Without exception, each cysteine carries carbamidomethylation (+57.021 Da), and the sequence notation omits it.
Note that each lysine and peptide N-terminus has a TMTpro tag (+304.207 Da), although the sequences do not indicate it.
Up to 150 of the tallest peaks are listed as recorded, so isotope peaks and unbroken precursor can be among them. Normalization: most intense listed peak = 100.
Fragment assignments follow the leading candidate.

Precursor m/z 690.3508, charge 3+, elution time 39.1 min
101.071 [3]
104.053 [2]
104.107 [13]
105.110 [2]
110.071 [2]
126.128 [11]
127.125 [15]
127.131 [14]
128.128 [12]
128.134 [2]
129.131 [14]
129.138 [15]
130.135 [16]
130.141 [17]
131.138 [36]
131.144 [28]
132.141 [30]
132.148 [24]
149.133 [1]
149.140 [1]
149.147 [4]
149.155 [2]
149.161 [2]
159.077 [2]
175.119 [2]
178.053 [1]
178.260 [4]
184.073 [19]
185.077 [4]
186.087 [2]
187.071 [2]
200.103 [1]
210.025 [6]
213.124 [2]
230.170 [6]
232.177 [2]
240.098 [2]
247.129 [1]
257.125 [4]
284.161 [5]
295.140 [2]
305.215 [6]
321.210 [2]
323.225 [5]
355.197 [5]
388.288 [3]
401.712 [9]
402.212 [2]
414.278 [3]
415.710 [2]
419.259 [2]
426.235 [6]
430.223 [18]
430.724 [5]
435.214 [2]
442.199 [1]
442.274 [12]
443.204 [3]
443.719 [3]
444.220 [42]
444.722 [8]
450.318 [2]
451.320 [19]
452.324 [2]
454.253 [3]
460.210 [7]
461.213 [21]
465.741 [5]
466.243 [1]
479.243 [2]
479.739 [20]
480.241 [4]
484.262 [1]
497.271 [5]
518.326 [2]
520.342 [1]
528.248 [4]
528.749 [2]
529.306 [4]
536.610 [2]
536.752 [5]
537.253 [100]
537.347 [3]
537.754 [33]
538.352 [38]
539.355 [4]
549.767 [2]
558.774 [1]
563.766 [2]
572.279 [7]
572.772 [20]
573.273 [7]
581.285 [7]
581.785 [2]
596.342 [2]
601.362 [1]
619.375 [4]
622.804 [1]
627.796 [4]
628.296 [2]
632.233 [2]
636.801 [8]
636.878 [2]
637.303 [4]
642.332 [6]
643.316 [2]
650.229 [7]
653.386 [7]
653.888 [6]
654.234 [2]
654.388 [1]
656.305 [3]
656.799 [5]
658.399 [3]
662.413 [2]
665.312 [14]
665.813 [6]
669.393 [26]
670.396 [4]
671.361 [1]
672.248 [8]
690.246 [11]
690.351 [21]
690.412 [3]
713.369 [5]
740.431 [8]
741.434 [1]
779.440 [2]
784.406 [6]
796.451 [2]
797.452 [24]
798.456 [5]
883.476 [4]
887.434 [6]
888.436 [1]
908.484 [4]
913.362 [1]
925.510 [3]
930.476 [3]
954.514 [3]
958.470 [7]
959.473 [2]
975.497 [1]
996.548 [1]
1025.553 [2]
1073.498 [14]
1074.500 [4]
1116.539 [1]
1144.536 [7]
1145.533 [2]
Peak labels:
Q immonium: 101.071
M immonium: 104.053
H immonium: 110.071
reporter: 126.128
reporter: 127.125
reporter: 127.131
reporter: 128.128
reporter: 128.134
reporter: 129.131
reporter: 129.138
reporter: 130.135
reporter: 130.141
reporter: 131.138
reporter: 131.144
reporter: 132.141
reporter: 132.148
int AD-CO: 159.077
int QG: 186.087
int AD: 187.071
int AQ: 200.103
int AQG: 257.125
cleaved tag: 305.215
a1: 414.278
b5++: 415.710
b6-H2O++: 435.214
b1: 442.274
b6++: 444.220
b6++ M+1: 444.722
y1: 451.320
y1 M+1: 452.324
y6-H2O++: 454.253
b7++: 479.739
b7++ M+1: 480.241
y2-H2O: 520.342
b8-H2O++: 528.248
b8-H2O++ M+1: 528.749
b2: 529.306
b8++: 537.253
b8++ M+1: 537.754
y2: 538.352
y2 M+1: 539.355
b9-H2O++: 563.766
b9++: 572.772
b9++ M+1: 573.273
b10-H2O++: 627.796
b10-H2O++ M+1: 628.296
b10++: 636.801
b10++ M+1: 637.303
b11-H2O++: 656.305
b11-NH3++: 656.799
b11++: 665.312
b11++ M+1: 665.813
y3: 669.393
y3 M+1: 670.396
p+++: 690.351
y4: 740.431
y4 M+1: 741.434
y5-H2O: 779.440
y5: 797.452
y5 M+1: 798.456
b6: 887.434
b6 M+1: 888.436
y6-NH3: 908.484
y6: 925.510
a7: 930.476
b7: 958.470
b7 M+1: 959.473
y7: 996.548
b8: 1073.498
b8 M+1: 1074.500
a9: 1116.539
b9: 1144.536
b9 M+1: 1145.533
First choice: HSGD[Dehydrated]FGADAQGAMSK
Match confidence: medium, 80%
Could also be: none of these - very low, 20%

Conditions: Sample from Mus musculus. Sample conditions: material: heart. The proteins had been digested by trypsin. MS instrument: Orbitrap Fusion Lumos | fragmentation: HCD.